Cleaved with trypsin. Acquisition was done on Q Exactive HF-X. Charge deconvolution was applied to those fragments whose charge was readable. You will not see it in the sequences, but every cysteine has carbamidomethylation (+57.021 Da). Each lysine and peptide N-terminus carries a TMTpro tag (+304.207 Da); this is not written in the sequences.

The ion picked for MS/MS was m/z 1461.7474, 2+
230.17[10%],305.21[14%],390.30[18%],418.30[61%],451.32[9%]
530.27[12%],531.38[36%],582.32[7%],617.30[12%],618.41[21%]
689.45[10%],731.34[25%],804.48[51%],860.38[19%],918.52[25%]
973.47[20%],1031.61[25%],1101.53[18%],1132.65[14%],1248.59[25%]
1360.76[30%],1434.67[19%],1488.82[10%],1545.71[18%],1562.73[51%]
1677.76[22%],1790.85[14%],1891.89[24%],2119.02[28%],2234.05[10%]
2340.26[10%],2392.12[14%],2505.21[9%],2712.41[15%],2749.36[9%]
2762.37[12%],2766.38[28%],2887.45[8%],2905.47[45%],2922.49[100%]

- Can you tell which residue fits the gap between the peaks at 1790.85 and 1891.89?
  For a gap of 101.04, the match is threonine (T), with residue mass 101.05.

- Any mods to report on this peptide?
  None to report.

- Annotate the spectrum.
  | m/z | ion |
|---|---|
| 2922.49 | precursor+ |
| 418.30 | b1+ |
| 1562.73 | y13+ |
| 804.48 | b5+ |
| 531.38 | b2+ |
| 1360.76 | b10+ |
| 2119.02 | y18+ |
| 1031.61 | b7+ |
| 918.52 | b6+ |
| 731.34 | y7+ |
| 1248.59 | y11+ |
| 1891.89 | y16+ |
| 1677.76 | y14+ |
| 618.41 | b3+ |
| 973.47 | y9+ |
| 1434.67 | y12+ |
| 860.38 | y8+ |
| 1101.53 | y10+ |
| 1545.71 | y13-NH3+ |
| 390.30 | a1+ |
| 1790.85 | y15+ |
| 2392.12 | y21+ |
| 1132.65 | b8+ |
| 305.21 | intact tag |
| 530.27 | y5+ |
| 617.30 | y6+ |
| 2234.05 | y19+ |
| 689.45 | b4+ |
| 1488.82 | b11+ |
| 2505.21 | y22+ |

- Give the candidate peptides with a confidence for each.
  LLSADNLTLDQWFQLENSGPNSR
Estimated confidence: confident, 99%

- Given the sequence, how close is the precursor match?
  Calc. m/z 1461.7495, error -1.4 ppm.